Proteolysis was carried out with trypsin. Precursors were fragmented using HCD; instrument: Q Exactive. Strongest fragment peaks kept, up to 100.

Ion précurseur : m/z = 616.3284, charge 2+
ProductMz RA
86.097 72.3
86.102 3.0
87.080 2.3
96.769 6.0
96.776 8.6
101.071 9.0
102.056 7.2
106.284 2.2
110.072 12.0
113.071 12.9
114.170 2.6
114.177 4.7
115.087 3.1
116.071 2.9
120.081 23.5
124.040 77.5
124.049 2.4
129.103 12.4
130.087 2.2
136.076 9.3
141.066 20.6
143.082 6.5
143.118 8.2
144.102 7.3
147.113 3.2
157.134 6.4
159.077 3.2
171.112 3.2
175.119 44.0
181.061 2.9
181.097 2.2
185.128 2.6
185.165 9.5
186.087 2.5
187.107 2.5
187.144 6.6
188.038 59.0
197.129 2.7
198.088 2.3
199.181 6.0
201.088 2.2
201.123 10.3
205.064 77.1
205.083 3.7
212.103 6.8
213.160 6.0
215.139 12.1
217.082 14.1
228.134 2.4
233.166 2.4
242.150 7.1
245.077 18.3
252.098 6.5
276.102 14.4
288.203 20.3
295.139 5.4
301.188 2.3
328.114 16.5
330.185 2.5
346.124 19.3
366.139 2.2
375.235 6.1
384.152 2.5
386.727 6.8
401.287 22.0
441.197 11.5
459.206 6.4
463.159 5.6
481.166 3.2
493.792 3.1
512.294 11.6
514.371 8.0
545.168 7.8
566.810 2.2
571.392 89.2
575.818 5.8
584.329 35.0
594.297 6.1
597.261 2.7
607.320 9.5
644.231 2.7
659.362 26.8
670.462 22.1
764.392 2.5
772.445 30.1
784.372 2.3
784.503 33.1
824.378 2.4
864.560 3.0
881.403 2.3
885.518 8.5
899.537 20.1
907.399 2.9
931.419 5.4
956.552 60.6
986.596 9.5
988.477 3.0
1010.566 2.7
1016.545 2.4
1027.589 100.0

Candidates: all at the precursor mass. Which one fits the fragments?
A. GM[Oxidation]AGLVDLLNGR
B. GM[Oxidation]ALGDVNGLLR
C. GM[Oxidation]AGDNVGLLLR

Answer C: GM[Oxidation]AGDNVGLLLR.

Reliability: 0.99
Peak labels: 86.097 Imm-L/I, 141.066 b_2-CH4SO+, 143.118 internal GL-CO, 171.112 internal GL, 175.119 y_1+, 205.064 b_2+, 212.103 b_3-CH4SO+, 276.102 b_3+, 288.203 y_2+, 384.152 b_5-CH4SO+, 401.287 y_3+, 514.371 y_4+, 545.168 b_6-NH3+, 571.392 y_5+, 584.329 parent-CH4SO++, 597.261 b_7-CH4SO+, 607.320 parent-H2O++, 644.231 b_7-NH3+, 670.462 y_6+, 784.503 y_7+, 899.537 y_8+, 956.552 y_9+, 1010.566 y_10-NH3+, 1027.589 y_10+